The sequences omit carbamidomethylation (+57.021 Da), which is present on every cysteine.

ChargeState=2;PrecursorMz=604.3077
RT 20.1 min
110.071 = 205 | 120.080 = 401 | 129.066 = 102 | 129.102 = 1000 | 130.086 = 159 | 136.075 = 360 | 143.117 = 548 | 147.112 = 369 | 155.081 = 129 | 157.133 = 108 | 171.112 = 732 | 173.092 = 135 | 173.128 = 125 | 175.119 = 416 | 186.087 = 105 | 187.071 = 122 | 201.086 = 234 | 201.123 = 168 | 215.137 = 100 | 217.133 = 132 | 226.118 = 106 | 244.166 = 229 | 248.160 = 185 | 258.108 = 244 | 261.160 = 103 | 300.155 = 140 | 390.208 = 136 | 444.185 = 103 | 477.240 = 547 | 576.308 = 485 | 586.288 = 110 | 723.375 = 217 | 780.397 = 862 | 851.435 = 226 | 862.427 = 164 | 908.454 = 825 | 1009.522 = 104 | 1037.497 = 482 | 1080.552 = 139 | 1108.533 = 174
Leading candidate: VAEGAGFVSASGR
ID confidence: 0.99
Modified residues: none
Molecular formula: C51H82N16O18
Error: +1.3 ppm
Explained intensity: 64%
Bonds covered: 10 of 12
Explained peaks: y8 at 780.397 | y10 at 908.454 | b2 at 171.112 | a2 at 143.117 | y5 at 477.240 | y6 at 576.308 | y11 at 1037.497 | y1 at 175.119 | F immonium at 120.080 | internal AEG at 258.108 | internal AE at 201.086 | y9 at 851.435 | y7 at 723.375 | y12 at 1108.533 | b3 at 300.155 | y4 at 390.208 | internal AE-CO at 173.092 | internal EG at 187.071 | internal GAG at 186.087 | internal GA at 129.066

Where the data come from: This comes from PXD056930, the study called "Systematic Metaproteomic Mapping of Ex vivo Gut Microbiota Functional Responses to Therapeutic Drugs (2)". Recorded for this sample: organism: human gut metagenome; material: feces (ex vivo cultured gut microbiota). Digest: trypsin. Peptides were fragmented with HCD and the spectra were recorded on Orbitrap Exploris 480.